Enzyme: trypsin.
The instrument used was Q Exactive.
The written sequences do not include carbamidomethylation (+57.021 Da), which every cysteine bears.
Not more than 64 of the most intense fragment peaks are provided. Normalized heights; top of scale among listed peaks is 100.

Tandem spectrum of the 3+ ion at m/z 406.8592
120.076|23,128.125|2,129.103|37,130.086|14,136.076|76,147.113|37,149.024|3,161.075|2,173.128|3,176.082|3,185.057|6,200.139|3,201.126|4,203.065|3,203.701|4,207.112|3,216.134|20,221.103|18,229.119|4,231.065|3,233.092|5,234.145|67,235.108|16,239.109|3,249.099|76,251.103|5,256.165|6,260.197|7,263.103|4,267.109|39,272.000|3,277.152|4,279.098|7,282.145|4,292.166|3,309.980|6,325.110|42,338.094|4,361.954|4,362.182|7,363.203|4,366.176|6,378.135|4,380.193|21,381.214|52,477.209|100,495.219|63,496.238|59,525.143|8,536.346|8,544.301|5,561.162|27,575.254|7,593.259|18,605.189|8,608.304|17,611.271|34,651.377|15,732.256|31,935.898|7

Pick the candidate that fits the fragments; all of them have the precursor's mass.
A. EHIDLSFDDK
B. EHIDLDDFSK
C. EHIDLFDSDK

B, sequence EHIDLDDFSK. The counts of b and y ions that match are 6 for A, 9 for B and 6 for C.

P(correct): 0.99
Assignments:
b4-H2O 477.209
b2-H2O 249.099
y2 234.145
b4 495.219
y4 496.238
y3 381.214
b2 267.109
y1 147.113
y1-H2O 129.103
y5 611.271
b3 380.193
y2-H2O 216.134
y5-H2O 593.259
b5 608.304
int FS 235.108
y1-NH3 130.086
b3-H2O 362.182
int HID 366.176
y3-H2O 363.203
int DF 263.103
int ID 229.119
int FS-CO 207.112